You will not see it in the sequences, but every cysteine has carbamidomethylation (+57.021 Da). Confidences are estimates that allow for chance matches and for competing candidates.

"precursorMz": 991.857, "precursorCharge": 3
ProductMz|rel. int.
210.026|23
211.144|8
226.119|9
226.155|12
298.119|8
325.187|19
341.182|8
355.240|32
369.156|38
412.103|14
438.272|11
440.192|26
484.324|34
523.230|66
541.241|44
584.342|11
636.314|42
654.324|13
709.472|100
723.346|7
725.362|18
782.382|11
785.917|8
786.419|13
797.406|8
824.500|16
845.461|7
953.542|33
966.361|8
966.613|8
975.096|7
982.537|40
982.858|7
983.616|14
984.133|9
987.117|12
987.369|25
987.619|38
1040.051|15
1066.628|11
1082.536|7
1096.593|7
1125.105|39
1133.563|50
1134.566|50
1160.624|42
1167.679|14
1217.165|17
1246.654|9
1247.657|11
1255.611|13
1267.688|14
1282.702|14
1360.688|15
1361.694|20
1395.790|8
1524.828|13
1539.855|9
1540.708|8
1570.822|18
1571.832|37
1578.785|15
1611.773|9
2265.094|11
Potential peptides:
#1 [Gln->pyro-Glu]-QWAATLAGLDPDKVELDTIEDPKPLVR [0.99]
Modified residues: cyclisation to pyroglutamate on the N-terminus
Theoretical neutral mass: 2972.5495 Da
Matched intensity: 61%
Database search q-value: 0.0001
From protein: Putative protease slr0021 (slr0021, Q55682)
Position in protein: 211-237
Species: Synechocystis sp.
Order not shown by the fragments: Q1-W2, P11-V14, P22-K23, P24-R27
Peak assignments:
484.324	y4
709.472	y6
355.240	y6²⁺
824.500	y7
953.542	y8
1066.628	y9
1167.679	y10
584.342	y10²⁺
1282.702	y11
1395.790	y12
1524.828	y13
982.537	y17²⁺
1040.051	y18²⁺
1096.593	y19²⁺
1125.105	y20²⁺
1160.624	y21²⁺
1217.165	y22²⁺
1267.688	y23²⁺
298.119	b2
369.156	b3
440.192	b4
541.241	b5
654.324	b6
725.362	b7
782.382	b8
1578.785	b15
2265.094	b21
523.230	b5-H2O
636.314	b6-H2O
211.144	internal PL
226.155	internal PK
341.182	internal PDK

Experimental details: The sample was obtained from Synechocystis sp. PCC 6803 substr. GT-I. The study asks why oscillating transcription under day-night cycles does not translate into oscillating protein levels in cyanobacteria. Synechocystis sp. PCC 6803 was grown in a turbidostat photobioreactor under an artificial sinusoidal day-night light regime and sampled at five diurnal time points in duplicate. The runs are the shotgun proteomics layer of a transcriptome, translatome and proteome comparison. Sample details: strain: PCC 6803 substrain GT-I; material: cells; medium: BG-11; setting: turbidostat photobioreactor, artificial day-night light regime, 7% CO2. The digestion used trypsin. The peptide ions were fragmented by HCD; the mass spectrometer was Q Exactive HF.